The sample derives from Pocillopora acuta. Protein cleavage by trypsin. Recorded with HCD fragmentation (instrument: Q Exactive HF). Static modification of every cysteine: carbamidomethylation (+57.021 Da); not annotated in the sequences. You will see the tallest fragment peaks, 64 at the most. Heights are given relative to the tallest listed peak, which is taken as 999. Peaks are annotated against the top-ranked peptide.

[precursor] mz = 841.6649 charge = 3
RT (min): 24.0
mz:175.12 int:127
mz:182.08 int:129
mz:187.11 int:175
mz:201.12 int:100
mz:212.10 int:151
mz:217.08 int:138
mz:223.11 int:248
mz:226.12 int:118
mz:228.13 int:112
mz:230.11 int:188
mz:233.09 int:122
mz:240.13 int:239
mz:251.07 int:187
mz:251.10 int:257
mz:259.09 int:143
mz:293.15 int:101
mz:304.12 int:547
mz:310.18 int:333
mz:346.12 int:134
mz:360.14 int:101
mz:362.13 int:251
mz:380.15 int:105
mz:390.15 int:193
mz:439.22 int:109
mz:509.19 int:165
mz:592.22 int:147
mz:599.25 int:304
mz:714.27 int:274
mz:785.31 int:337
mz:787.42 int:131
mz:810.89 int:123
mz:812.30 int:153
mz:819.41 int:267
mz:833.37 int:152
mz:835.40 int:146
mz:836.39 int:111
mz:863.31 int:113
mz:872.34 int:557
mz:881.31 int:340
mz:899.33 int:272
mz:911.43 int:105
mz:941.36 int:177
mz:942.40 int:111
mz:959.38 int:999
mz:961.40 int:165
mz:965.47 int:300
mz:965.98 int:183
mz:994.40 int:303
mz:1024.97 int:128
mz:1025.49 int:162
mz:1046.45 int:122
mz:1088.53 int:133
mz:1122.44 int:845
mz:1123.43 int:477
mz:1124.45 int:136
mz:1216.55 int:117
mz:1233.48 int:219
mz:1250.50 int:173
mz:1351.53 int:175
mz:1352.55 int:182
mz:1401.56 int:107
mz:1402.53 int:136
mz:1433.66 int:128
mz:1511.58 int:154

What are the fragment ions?
182.08 [y1+ +Y], 310.18 [y2+ +K], 439.22 [y3+ +E], 599.25 [y4+ +C], 714.27 [y5+ +D], 785.31 [y6+ +A], 872.34 [y7+ +S], 959.38 [y8+ +S], 1122.44 [y9+ +Y], 1250.50 [y10+ +Q], 1511.58 [y12+ +CT], 251.10 [b2+ +YS], 380.15 [b3+ +E], 509.19 [b4+ +E], 812.30 [b7+ +TSD], 899.33 [b8+ +S], 293.15 [y2-NH3+], 941.36 [y8-H2O+], 1233.48 [y10-NH3+], 233.09 [b2-H2O+], 362.13 [b3-H2O+], 592.22 [b5-H2O+], 881.31 [b8-H2O+], 994.40 [b9-H2O+], 223.11 [a2+], 201.12 [internal SI], 212.10 [internal TQ-H2O], 217.08 [internal SE], 230.11 [internal TQ], 259.09 [internal EE], 346.12 [internal SEE], 360.14 [internal EET], 390.15 [internal CTQ]

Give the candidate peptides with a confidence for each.
YSEETSDSICTQYSSADCEKY
Confidence: almost certain

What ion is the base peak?
m/z 959.38 is due to y8+, that is, the last 8 residues (SSADCEKY), charge 1+.

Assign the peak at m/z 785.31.
At m/z 785.31 the ion is y6+, which denotes the last 6 residues (ADCEKY), charge 1+.